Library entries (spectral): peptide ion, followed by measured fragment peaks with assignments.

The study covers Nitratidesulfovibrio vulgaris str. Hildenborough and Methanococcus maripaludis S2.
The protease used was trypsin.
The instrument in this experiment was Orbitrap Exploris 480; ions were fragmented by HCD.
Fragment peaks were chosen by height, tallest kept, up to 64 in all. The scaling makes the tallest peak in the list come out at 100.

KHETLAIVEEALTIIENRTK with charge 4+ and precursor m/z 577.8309
(120.08, 16)
(129.10, 16) = y1-H2O
(130.09, 7) = y1-NH3
(132.10, 9)
(136.08, 9)
(145.10, 13)
(173.09, 9)
(173.13, 17)
(183.11, 8)
(185.13, 12) = internal LA
(185.17, 12) = internal IV-CO
(187.15, 8)
(191.88, 7)
(201.12, 18) = internal VE-CO
(213.16, 9) = internal IV
(229.12, 9) = internal VE
(244.17, 17)
(251.12, 10)
(284.13, 8)
(312.12, 12) = internal EEA-H2O
(326.69, 27)
(330.13, 12) = internal EEA
(331.69, 7) = b6-H2O++
(340.69, 11) = b6++
(356.07, 11)
(382.98, 10)
(383.24, 19)
(397.23, 17) = b7++
(429.20, 8) = internal VEEA
(437.27, 8) = y7++
(446.77, 9) = b8++
(475.21, 8)
(487.79, 18) = y8++
(518.31, 12) = y4
(526.25, 11)
(544.33, 10) = y9++
(561.25, 9)
(579.85, 24) = y10++
(597.32, 8)
(625.33, 9)
(644.37, 43) = y11++
(647.35, 36) = y5
(662.36, 10) = b6-H2O
(680.37, 83) = b6
(699.88, 15) = y12-H2O++
(703.36, 18)
(708.89, 100) = y12++
(737.04, 10)
(744.34, 8)
(758.42, 67) = y13++
(760.43, 55) = y6
(779.45, 12)
(793.46, 56) = b7
(804.41, 9)
(814.98, 15) = y14++
(868.45, 11)
(873.52, 27) = y7
(874.53, 10)
(917.98, 10)
(974.57, 42) = y8
(975.56, 16)
(1019.01, 10)
(1041.43, 15)
ID confidence: high